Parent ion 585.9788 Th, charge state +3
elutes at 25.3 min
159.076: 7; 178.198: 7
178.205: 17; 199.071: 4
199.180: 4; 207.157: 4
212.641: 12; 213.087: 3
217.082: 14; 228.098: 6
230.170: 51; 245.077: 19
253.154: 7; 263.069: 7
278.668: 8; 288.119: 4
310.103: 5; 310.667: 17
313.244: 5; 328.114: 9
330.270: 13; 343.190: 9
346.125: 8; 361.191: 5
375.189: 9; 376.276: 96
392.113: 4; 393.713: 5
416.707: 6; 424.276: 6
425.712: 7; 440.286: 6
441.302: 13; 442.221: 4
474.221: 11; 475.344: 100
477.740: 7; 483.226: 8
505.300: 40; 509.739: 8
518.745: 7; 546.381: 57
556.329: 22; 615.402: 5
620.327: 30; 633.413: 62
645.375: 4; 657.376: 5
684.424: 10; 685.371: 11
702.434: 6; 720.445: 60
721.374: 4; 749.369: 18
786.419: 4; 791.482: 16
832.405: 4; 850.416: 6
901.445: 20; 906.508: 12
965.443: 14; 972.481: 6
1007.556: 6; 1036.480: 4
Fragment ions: 475.34 = y2; 376.28 = y1; 633.41 = y4; 720.45 = y5; 546.38 = y3; 230.17 = intact tag; 505.30 = b2; 620.33 = b3; 556.33 = b3-CH4SO; 901.45 = b6-CH4SO; 245.08 = int DE; 749.37 = b4; 310.67 = b3++; 791.48 = y6; 217.08 = int TD; 965.44 = b6; 441.30 = b2-CH4SO; 330.27 = a1; 906.51 = y7; 685.37 = b4-CH4SO; 474.22 = b6-H2O++; 328.11 = int DET-H2O; 375.19 = b4++; 346.13 = int DET; 509.74 = b7-H2O++; 483.23 = b6++; 253.15 = b2++; 263.07 = int M[+15.9949]D; 159.08 = int AS; 518.75 = b7++; 425.71 = b5++; 850.42 = b5; 416.71 = b5-H2O++; 1007.56 = y8; 702.43 = y5-H2O; 972.48 = b7-CH4SO; 615.40 = y4-H2O; 392.11 = int M[+15.9949]DE; 1036.48 = b7; 786.42 = b5-CH4SO; 288.12 = int TDA; 721.37 = a4; 199.07 = int TD-H2O; 832.41 = b5-H2O
Leading candidate: K[+229.1629]M[+15.9949]DETDASSAVK[+229.1629], fairly high or [+229.1629]-KM[+15.9949]DETDASSAVK[+229.1629], very low
These differ only in where the modification sits.
Modifications: a TMT 6/10/11-plex tag on K1, oxidation on M2 and a TMT 6/10/11-plex tag on K12 | Molecular formula: C67[13C]8H128N16[15N]2O27S | Monoisotopic mass: 1754.9126 Da | Precursor mass error: +1.1 ppm | Neutral mass: 1754.915 Da | Order not fixed by the main ion series: K1-M2

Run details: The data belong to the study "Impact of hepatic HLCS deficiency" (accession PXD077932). Sample species: Mus musculus. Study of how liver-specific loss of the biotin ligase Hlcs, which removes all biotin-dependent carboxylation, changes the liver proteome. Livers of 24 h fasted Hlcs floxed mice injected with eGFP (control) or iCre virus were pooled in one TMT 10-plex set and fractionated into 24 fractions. Sample details: run type: fraction series; material: liver; genotype: Hlcs floxed; time: 24 h fasted; tmt mix: eGFP-injected control and iCre-injected Hlcs liver knockout; fraction: 12. Digestion: trypsin. MS/MS on Orbitrap Fusion Lumos, fragmentation by HCD.